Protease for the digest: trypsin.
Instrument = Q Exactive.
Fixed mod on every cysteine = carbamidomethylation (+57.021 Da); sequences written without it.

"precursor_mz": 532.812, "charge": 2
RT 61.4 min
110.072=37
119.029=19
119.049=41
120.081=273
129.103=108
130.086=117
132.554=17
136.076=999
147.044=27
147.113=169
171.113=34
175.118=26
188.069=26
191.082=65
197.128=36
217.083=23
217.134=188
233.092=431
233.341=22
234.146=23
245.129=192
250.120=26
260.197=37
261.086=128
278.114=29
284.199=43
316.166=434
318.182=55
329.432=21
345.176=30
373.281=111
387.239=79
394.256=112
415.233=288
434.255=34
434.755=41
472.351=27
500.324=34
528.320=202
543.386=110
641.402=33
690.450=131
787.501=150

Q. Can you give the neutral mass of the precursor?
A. 1063.609 Da; that is (m/z − 1.00728) times 2.

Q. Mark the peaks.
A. {"120.081": "imm. F", "129.103": "y1-H2O", "130.086": "y1-NH3", "136.076": "imm. Y", "147.113": "y1", "171.113": "internal AV", "217.134": "internal PF-CO", "245.129": "internal PF", "250.120": "a2", "260.197": "y2", "261.086": "b2-NH3", "278.114": "b2", "284.199": "internal AVL", "316.166": "internal PFA", "318.182": "internal FAV", "373.281": "y3", "394.256": "y7++", "415.233": "internal PFAV", "472.351": "y4", "528.320": "internal PFAVL", "543.386": "y5", "641.402": "internal PFAVLL", "690.450": "y6", "787.501": "y7"}

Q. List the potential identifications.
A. YNPFAVLLK 99%

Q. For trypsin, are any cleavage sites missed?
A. No missed cleavages.

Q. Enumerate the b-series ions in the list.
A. b2.

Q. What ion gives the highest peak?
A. m/z: 136.076 | Ion: imm. Y | Description: the immonium ion of tyrosine